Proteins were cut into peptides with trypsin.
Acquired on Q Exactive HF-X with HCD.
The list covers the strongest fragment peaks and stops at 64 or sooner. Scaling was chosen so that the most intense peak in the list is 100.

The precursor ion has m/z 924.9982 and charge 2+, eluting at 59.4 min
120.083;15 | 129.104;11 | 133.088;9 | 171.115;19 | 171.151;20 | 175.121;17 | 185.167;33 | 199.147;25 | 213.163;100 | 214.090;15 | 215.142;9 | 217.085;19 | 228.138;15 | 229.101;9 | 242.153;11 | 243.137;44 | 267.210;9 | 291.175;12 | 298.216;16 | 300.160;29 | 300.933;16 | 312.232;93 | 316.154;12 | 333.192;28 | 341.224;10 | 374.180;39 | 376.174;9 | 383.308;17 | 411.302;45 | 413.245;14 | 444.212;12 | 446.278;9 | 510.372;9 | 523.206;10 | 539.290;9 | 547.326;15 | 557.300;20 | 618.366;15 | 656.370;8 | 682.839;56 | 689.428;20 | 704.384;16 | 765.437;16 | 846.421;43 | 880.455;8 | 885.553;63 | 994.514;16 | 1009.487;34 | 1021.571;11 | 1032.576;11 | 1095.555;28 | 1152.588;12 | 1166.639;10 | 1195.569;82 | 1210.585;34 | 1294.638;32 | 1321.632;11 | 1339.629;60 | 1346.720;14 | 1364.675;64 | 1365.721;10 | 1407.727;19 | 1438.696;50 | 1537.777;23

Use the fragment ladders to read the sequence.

Converting the precursor at m/z 924.9982 (2+) to neutral mass gives 1847.982 Da.

Reading the y ions from the C-terminus, with water plus a proton (19.018) as the start:
y1 175.121: +156.103 = R
y3 333.192: +158.071 = a gap (could be A + S, or G + T, in either order)
y4 446.278: +113.086 = L/I
y5 547.326: +101.048 = T
y6 618.366: +71.040 = A
y7 765.437: +147.071 = F
y8 880.455: +115.018 = D
y9 994.514: +114.059 = N
y10 1095.555: +101.041 = T
y11 1210.585: +115.030 = D
y12 1339.629: +129.044 = E
y13 1438.696: +99.067 = V
y14 1537.777: +99.081 = V
Taking the last y ion from MH+ leaves 311.21 = an unassigned stretch

b series, read from the N-terminus, beginning at a proton (1.007):
b2 213.163: +212.156 = a gap (could be L/I + V, in either order)
b3 312.232: +99.069 = V
b4 411.302: +99.070 = V
b5 510.372: +99.070 = V

Sequence with mass gaps: [212.156]VVVEDTNDFATL[158.071]R. L is written for L/I.

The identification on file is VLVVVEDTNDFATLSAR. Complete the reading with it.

VL accounts for the 212.156 gap (calc. 212.152).
SA accounts for the 158.071 gap (calc. 158.069).
The whole peptide comes to 1847.963 Da, against 1847.982 measured.

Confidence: 99%
Ions assigned: 213.163 = b2 | 312.232 = b3 | 1339.629 = y12 | 1438.696 = y13 | 411.302 = b4 | 1210.585 = y11 | 185.167 = a2 | 1095.555 = y10 | 333.192 = y3 | 1537.777 = y14 | 175.121 = y1 | 383.308 = a4 | 765.437 = y7 | 994.514 = y9 | 298.216 = int. VVV | 120.083 = Imm-F | 618.366 = y6 | 547.326 = y5 | 1321.632 = y12-H2O | 446.278 = y4 | 510.372 = b5 | 880.455 = y8
Likely interfering peptide: SEVQLVWYPAWTTDR [z=2] - 217.085 = b2 | 316.154 = b3 | 444.212 = b4 | 557.300 = b5 | 656.370 = b6 | 846.421 = y7 | 1009.487 = y8 | 1195.569 = y9 | 1294.638 = y10 | 1407.727 = y11